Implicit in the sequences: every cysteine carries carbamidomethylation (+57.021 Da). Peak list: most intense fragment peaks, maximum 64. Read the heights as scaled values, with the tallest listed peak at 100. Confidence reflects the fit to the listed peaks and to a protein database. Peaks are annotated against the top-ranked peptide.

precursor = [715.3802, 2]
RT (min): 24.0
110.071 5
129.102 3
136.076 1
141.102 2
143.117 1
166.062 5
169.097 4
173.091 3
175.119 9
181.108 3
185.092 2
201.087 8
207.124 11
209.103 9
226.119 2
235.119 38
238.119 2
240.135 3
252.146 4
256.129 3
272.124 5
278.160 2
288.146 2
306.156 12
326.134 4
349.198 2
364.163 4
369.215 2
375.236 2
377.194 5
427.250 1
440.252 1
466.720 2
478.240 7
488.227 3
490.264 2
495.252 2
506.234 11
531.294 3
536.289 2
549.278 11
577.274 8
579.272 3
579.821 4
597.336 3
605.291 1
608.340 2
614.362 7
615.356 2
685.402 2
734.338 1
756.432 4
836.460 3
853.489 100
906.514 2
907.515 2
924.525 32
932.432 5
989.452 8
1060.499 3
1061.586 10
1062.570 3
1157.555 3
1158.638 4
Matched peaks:
- y1 +R, 175.119
- y6, 614.362
- y7 +A, 685.402
- y8 +A, 756.432
- y9 +P, 853.489
- y9++, 427.250
- y10 +A, 924.525
- y11 +H, 1061.586
- y11++, 531.294
- y12 +P, 1158.638
- y12++, 579.821
- b2 +AE, 201.087
- b3 +A, 272.124
- b5 +PH, 506.234
- b6 +A, 577.274
- y6-NH3, 597.336
- y9-NH3, 836.460
- y10-H2O, 906.514
- b5-H2O, 488.227
- a2, 173.091
- a5, 478.240
- a6, 549.278
- int. AP-CO, 141.102
- int. AP, 169.097
- int. HA-CO, 181.108
- int. PS, 185.092
- int. PH-CO, 207.124
- int. HA, 209.103
- int. PH, 235.119
- int. APS-H2O, 238.119
- int. APA, 240.135
- int. APS, 256.129
- int. APH, 306.156
- int. PSAL, 369.215
- int. APHA, 377.194
- int. PSALA, 440.252
- imm H, 110.071
- y10-H2O M+1, 907.515
Hits:
* AEAPHAPAAPSALAR [0.99]
Formula: C62H100N20O19 | Calculated mass: 1428.7474 Da | Error: -1.1 ppm | Cleavages seen: 9 of 14 | Residues the ladder does not order: A1-E2, P10-A14

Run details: Experimental condition: run type: standard. Fragmentation technique: HCD. Source: synthetic peptides.